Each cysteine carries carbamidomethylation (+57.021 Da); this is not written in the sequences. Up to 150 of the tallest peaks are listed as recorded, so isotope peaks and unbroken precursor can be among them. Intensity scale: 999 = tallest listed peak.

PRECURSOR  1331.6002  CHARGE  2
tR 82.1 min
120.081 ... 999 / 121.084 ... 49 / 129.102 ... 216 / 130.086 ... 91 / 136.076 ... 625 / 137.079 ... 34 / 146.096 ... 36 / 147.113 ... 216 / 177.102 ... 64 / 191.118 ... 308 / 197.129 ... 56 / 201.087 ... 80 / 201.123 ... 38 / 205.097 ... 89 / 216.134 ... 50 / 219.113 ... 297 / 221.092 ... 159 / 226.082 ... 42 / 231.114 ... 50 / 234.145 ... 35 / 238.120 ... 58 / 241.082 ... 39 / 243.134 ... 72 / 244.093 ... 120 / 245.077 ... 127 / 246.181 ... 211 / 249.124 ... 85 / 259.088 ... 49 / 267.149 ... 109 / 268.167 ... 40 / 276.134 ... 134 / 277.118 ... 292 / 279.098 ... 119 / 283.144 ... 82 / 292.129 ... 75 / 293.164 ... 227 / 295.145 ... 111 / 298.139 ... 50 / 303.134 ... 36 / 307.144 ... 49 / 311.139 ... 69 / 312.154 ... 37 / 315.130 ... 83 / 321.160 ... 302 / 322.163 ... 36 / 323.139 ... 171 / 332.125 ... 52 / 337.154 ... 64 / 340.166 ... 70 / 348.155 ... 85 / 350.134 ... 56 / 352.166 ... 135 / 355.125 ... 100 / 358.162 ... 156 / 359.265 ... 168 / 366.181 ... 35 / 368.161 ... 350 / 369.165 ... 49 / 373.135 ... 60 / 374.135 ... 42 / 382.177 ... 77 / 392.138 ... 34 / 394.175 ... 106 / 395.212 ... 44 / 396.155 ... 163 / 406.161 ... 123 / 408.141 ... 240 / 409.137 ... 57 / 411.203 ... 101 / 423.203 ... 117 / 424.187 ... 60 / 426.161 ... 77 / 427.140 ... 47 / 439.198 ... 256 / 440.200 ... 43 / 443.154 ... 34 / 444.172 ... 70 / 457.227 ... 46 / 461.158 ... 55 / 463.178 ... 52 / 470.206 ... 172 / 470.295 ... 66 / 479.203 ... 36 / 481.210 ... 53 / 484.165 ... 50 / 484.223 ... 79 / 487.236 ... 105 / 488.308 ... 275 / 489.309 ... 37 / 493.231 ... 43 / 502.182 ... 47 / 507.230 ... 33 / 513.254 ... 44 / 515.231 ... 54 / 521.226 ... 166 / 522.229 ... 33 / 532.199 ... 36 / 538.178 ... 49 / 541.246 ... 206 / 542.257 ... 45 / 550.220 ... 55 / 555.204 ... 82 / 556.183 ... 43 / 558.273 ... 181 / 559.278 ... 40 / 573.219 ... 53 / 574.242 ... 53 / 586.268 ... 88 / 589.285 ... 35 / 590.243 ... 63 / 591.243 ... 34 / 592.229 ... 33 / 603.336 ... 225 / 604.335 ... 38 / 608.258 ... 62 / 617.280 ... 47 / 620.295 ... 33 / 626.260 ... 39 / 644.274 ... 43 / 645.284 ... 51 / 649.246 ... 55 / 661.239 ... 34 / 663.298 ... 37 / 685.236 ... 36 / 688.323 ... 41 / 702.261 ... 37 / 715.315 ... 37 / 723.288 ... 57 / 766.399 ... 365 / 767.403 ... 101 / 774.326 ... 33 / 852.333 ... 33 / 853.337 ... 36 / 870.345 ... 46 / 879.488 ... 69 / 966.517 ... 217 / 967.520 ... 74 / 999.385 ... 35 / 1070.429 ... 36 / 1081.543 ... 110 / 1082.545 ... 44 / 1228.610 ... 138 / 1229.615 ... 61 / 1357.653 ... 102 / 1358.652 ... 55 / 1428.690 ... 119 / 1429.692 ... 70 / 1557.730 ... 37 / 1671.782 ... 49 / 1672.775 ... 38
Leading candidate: AFYGFFEENEAEFDSIYDELVK
Chance of being right: 99%
Modified residues: none; Formula: C125H168N24O41; Theoretical neutral mass: 2661.1799 Da; Intensity explained: 68%; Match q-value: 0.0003; Organism: Treponema denticola; Measured neutral mass: 2661.186 Da
Fragment annotation: [(120.08, "imm F"), (121.08, "imm F 13C"), (129.10, "y1-H2O"), (130.09, "y1-NH3"), (136.08, "imm Y"), (137.08, "imm Y 13C"), (147.11, "y1"), (177.10, "internal GF-CO"), (191.12, "a2"), (201.09, "internal EA"), (201.12, "internal SI"), (205.10, "internal GF"), (219.11, "b2"), (221.09, "internal YG"), (226.08, "internal EN-H2O"), (243.13, "internal EL"), (244.09, "internal EN"), (245.08, "internal DE"), (246.18, "y2"), (249.12, "internal FE-CO"), (267.15, "internal FF-CO"), (277.12, "internal FE"), (279.10, "internal YD"), (283.14, "internal FY-CO"), (295.15, "internal FF"), (311.14, "internal FY"), (315.13, "internal NEA"), (332.13, "internal FDS-H2O"), (348.16, "internal AEF"), (350.13, "internal FDS"), (352.17, "internal GFF"), (355.13, "internal EEN-H2O"), (358.16, "internal DEL"), (359.27, "y3"), (368.16, "internal FYG"), (369.17, "internal FYG 13C"), (373.14, "internal EEN"), (382.18, "b3"), (406.16, "internal FEE"), (408.14, "internal YDE"), (411.20, "a4"), (424.19, "internal FFE"), (439.20, "b4"), (440.20, "b4 13C"), (444.17, "internal ENEA"), (457.23, "internal DELV"), (470.30, "y4-H2O"), (481.21, "internal GFFE"), (488.31, "y4"), (489.31, "y4 13C"), (502.18, "internal EENE"), (515.23, "internal FYGF"), (521.23, "internal IYDE"), (522.23, "internal IYDE 13C"), (558.27, "a5"), (559.28, "a5 13C"), (586.27, "b5"), (603.34, "y5"), (604.34, "y5 13C"), (766.40, "y6"), (767.40, "y6 13C"), (879.49, "y7"), (966.52, "y8"), (967.52, "y8 13C"), (1081.54, "y9"), (1082.55, "y9 13C"), (1228.61, "y10"), (1229.62, "y10 13C"), (1357.65, "y11"), (1358.65, "y11 13C"), (1428.69, "y12"), (1429.69, "y12 13C"), (1557.73, "y13"), (1671.78, "y14"), (1672.78, "y14 13C")]

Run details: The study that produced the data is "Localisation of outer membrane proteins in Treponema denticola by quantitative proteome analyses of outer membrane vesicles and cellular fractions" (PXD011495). Sample: Treponema denticola ATCC 35405. Conditions of this sample: strain: ATCC 35405. Proteins were proteolysed with trypsin. The spectra come from Q Exactive, and fragmentation was by HCD.